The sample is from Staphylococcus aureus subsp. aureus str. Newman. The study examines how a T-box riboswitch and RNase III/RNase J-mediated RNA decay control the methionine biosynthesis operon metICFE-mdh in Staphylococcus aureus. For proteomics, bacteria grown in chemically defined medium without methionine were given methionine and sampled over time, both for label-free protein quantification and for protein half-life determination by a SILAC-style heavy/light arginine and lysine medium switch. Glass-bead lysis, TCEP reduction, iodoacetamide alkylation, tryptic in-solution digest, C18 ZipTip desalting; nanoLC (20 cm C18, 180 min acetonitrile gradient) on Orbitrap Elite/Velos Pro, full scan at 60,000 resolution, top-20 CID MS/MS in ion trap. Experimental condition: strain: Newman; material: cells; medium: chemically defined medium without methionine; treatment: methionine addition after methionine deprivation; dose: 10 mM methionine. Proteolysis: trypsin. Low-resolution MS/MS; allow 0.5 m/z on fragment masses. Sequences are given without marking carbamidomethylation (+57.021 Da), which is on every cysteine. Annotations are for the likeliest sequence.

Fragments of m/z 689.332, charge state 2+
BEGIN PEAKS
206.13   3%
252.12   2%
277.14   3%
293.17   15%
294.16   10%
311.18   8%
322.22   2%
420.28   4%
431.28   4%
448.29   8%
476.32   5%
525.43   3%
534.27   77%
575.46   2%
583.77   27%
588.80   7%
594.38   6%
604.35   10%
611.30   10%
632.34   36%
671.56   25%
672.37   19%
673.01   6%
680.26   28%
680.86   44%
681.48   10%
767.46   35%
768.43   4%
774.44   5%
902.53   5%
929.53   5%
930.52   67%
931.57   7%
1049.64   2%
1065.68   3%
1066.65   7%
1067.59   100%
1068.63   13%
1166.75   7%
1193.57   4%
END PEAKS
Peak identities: b3-H2O = 293.17; b3 = 311.18; a4 = 420.28; b4-NH3 = 431.28; b4 = 448.29; y3 = 476.32; y7 2+ = 534.27; y8 2+ = 583.77; b5-NH3 = 594.38; y4 = 604.35; b5 = 611.30; y9 2+ = 632.34; p-H2O 2+ = 680.26; y5 = 767.46; y5 13C = 768.43; b6 = 774.44; b7 = 902.53; y6 = 930.52; y6 13C = 931.57; y7-H2O = 1049.64; b8 = 1065.68; y7 = 1067.59; y7 13C = 1068.63; y8 = 1166.75; b9 = 1193.57
Leading candidate: NPVHYYQYQR[+10.0083]
Posterior probability: 0.99
Monoisotopic mass: 1376.6501 Da
Explained intensity: 77%
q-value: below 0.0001
From protein: Peptide methionine sulfoxide reductase MsrA 2 (msrA2, P65445)
Neutral mass: 1376.649 Da